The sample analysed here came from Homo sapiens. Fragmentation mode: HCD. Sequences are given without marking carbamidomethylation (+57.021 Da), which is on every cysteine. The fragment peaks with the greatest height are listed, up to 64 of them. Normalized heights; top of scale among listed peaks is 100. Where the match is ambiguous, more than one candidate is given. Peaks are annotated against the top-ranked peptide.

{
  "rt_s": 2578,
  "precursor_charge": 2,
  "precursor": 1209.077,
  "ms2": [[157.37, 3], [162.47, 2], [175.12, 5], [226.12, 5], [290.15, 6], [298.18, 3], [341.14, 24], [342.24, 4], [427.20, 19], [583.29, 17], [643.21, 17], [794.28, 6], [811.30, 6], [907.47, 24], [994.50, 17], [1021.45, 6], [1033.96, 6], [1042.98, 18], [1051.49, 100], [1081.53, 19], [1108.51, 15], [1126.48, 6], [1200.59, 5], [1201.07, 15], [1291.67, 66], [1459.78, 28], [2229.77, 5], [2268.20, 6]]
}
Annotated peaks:
| m/z | ion |
|---|---|
| 175.12 | y1 +R |
| 290.15 | y2 +D |
| 427.20 | y3 +H |
| 583.29 | y5 +GV |
| 907.47 | y8 +PLN |
| 994.50 | y9 +S |
| 1081.53 | y10 +S |
| 1291.67 | y12 +PL |
| 1126.48 | b10 |
| 226.12 | PQ internal |
| 298.18 | PLS internal |
| 341.14 | PQD internal |
Assignment: (ac)-TLPQDCSNPAPLSSPLNGVHDR (0.90)
PTMs: acetylation on the N-terminus
Explained intensity: 47%
Backbone bonds with an ion: 8 of 21
Source protein: Beta-galactosidase (GLB1, P16278)
Position in protein: 421-442
Protein's organism: Homo sapiens
Precursor neutral mass: 2416.139 Da
Order taken from the database: T1-A10, P11-L12, P15-N17, G18-V19